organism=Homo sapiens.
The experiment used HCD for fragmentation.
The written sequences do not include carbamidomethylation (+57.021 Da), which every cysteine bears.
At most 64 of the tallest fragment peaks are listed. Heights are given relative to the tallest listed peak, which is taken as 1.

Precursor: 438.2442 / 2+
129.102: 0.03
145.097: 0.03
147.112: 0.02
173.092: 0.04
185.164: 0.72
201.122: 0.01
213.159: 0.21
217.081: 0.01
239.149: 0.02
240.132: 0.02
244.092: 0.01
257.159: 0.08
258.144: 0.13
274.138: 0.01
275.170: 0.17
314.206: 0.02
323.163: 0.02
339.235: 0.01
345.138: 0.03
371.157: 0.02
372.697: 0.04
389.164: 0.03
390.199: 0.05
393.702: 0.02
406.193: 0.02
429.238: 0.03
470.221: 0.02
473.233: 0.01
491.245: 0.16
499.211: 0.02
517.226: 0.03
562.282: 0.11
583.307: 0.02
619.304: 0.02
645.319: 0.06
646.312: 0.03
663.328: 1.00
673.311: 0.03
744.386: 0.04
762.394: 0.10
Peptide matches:
  LVTATDQK: secure, 99%
Chemical formula: C37H66N10O14
Matched intensity: 92%
Backbone bonds with an ion: 7 of 7
Source protein: Inositol monophosphatase 1 (IMPA1, P29218)
Residues: 42-49
Taxon: Homo sapiens
Interpreted peaks: y1 (147.11), y2 (275.17), y3 (390.20), y4 (491.25), y5 (562.28), y6 (663.33), y7 (762.39), b2 (213.16), b3 (314.21), y1-H2O (129.10), y2-H2O (257.16), y2-NH3 (258.14), y4-H2O (473.23), y6-H2O (645.32), y6-H2O^2+ (323.16), y7-H2O (744.39), y7-H2O^2+ (372.70), b6-H2O (583.31), a2 (185.16), prec-H2O^2+ (429.24), internal-TA-CO (145.10), internal-TA (173.09), internal-VT (201.12), internal-TD (217.08), internal-DQ (244.09), internal-TAT (274.14), internal-TDQ (345.14), internal-TATD (389.16)